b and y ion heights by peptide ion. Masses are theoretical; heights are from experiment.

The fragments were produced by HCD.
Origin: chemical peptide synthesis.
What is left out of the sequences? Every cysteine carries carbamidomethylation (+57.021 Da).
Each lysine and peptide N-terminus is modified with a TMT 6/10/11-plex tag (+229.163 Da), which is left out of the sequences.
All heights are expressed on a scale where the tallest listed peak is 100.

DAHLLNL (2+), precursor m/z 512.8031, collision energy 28
> picco 132.1019 int. 2 y(1)
> picco 246.1448 int. 22 y(2)
> picco 333.6923 int. 100 b(4)^2
> picco 345.1971 int. 2 b(1)
> picco 359.2289 int. 7 y(3)
> picco 390.2343 int. 46 b(5)^2
> picco 416.2343 int. 3 b(2)
> picco 447.2558 int. 70 b(6)^2
> picco 553.2932 int. 42 b(3)
> picco 666.3773 int. 32 b(4)
> picco 779.4613 int. 23 b(5)

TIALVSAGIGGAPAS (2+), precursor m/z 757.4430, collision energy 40
> picco 177.0870 int. 6 y(2)
> picco 274.1397 int. 85 y(3)
> picco 331.2179 int. 18 b(1)
> picco 345.1768 int. 3 y(4)
> picco 444.3019 int. 27 b(2)
> picco 515.3391 int. 82 b(3)
> picco 628.4232 int. 100 b(4)
> picco 727.4915 int. 60 b(5)
> picco 814.5236 int. 29 b(6)
> picco 885.5607 int. 9 b(7)
> picco 942.5822 int. 50 b(8)
> picco 1055.6663 int. 4 b(9)
> picco 1112.6876 int. 3 b(10)
> picco 1169.7091 int. 6 b(11)

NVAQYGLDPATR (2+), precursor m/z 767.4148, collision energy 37
> picco 175.1190 int. 9 y(1)
> picco 276.1666 int. 1 y(2)
> picco 344.2131 int. 15 b(1)
> picco 443.2816 int. 13 b(2)
> picco 444.2565 int. 100 y(4)
> picco 514.3187 int. 12 b(3)
> picco 642.3773 int. 14 b(4)
> picco 729.3890 int. 2 y(7)
> picco 805.4406 int. 5 b(5)
> picco 862.4620 int. 6 b(6)
> picco 892.4523 int. 2 y(8)
> picco 975.5461 int. 3 b(7)
> picco 1020.5109 int. 1 y(9)
> picco 1090.5730 int. 22 b(8)
> picco 1091.5480 int. 10 y(10)
> picco 1190.6165 int. 1 y(11)

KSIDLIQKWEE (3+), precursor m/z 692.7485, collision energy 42
> picco 148.0604 int. 1 y(1)
> picco 294.2177 int. 3 b(1)^2
> picco 337.7337 int. 11 b(2)^2
> picco 394.2757 int. 4 b(3)^2
> picco 451.7892 int. 100 b(4)^2
> picco 508.3312 int. 17 b(5)^2
> picco 564.8733 int. 6 b(6)^2
> picco 587.4281 int. 5 b(1)
> picco 628.9026 int. 5 b(7)^2
> picco 674.4601 int. 3 b(2)
> picco 820.4402 int. 6 y(4)
> picco 902.5712 int. 14 b(4)
> picco 948.4988 int. 4 y(5)
> picco 1015.6552 int. 5 b(5)
> picco 1061.5829 int. 2 y(6)
> picco 1128.7393 int. 3 b(6)
> picco 1174.6670 int. 2 y(7)
> picco 1256.7979 int. 2 b(7)

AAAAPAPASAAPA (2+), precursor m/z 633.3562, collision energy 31
> picco 187.1077 int. 1 y(2)
> picco 258.1448 int. 100 y(3)
> picco 301.2073 int. 1 b(1)
> picco 329.1819 int. 8 y(4)
> picco 372.2444 int. 3 b(2)
> picco 443.2816 int. 10 b(3)
> picco 514.3187 int. 70 b(4)
> picco 611.3714 int. 6 b(5)
> picco 752.3937 int. 1 y(9)
> picco 779.4613 int. 5 b(7)
> picco 937.5305 int. 12 b(9)
> picco 1008.5676 int. 38 b(10)

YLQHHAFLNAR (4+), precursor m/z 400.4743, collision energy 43
> picco 175.1190 int. 56 y(1)
> picco 246.1561 int. 31 y(2)
> picco 303.5028 int. 1 b(5)^3
> picco 360.1990 int. 54 y(3)
> picco 386.2212 int. 6 b(4)^2
> picco 393.2336 int. 69 b(1)
> picco 414.7274 int. 1 y(7)^2
> picco 454.7506 int. 13 b(5)^2
> picco 473.2831 int. 18 y(4)
> picco 490.2692 int. 6 b(6)^2
> picco 506.3176 int. 49 b(2)
> picco 620.3515 int. 5 y(5)
> picco 634.3762 int. 100 b(3)
> picco 691.3886 int. 7 y(6)
> picco 771.4351 int. 60 b(4)

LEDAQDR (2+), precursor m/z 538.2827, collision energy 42
> picco 175.1190 int. 100 y(1)
> picco 290.1459 int. 5 y(2)
> picco 343.2543 int. 11 b(1)
> picco 472.2969 int. 12 b(2)
> picco 489.2416 int. 62 y(4)
> picco 587.3238 int. 66 b(3)
> picco 604.2686 int. 8 y(5)
> picco 658.3609 int. 22 b(4)
> picco 733.3111 int. 8 y(6)
> picco 786.4195 int. 7 b(5)
> picco 901.4465 int. 24 b(6)

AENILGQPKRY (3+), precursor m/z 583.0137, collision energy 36
> picco 301.2073 int. 12 b(1)
> picco 338.1823 int. 5 y(2)
> picco 396.7501 int. 10 y(4)^2
> picco 430.2499 int. 22 b(2)
> picco 489.2901 int. 7 y(6)^2
> picco 544.2928 int. 88 b(3)
> picco 545.8322 int. 11 y(7)^2
> picco 602.3742 int. 8 y(8)^2
> picco 657.3769 int. 100 b(4)
> picco 659.3956 int. 25 y(9)^2
> picco 705.4294 int. 16 b(9)^2
> picco 723.9169 int. 28 y(10)^2
> picco 770.4610 int. 25 b(5)
> picco 792.4929 int. 23 y(4)
> picco 827.4824 int. 27 b(6)
> picco 955.5410 int. 17 b(7)
> picco 977.5730 int. 29 y(6)
> picco 1090.6571 int. 19 y(7)
> picco 1203.7411 int. 4 y(8)